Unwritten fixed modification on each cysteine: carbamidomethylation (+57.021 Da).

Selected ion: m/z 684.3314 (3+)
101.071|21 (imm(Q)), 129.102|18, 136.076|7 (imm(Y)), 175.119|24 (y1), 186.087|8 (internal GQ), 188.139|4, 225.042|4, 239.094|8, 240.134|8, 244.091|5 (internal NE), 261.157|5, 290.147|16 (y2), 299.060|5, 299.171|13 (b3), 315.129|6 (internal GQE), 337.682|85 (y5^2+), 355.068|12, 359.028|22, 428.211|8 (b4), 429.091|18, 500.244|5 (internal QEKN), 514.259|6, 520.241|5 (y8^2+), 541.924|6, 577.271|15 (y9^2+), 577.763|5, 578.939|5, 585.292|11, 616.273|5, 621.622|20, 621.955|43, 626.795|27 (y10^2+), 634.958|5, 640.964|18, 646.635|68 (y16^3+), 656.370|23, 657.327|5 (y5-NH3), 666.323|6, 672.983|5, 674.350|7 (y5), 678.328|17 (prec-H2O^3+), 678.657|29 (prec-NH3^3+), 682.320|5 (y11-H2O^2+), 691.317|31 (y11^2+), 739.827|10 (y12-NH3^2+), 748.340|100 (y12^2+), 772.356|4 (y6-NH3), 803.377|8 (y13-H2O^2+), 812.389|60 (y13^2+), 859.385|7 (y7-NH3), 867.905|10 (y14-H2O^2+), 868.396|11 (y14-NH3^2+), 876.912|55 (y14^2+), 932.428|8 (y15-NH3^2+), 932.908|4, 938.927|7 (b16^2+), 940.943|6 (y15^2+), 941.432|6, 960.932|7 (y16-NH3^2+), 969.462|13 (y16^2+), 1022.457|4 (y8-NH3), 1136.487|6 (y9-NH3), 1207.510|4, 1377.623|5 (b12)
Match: LGQEKNEVNYSDVREDR 99%
Calculated monoisotopic mass: 2049.9716 Da
Bonds covered: 12 of 16
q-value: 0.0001
Protein match: Peroxisomal catalase A (CTA1, P15202)
Protein's organism: Saccharomyces cerevisiae
Order taken from the database: Y10-D12, V13-E15

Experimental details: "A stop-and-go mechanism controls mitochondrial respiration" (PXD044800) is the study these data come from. Source species: Saccharomyces cerevisiae. Digestion was done with trypsin. Analysis was carried out on Orbitrap Exploris 480.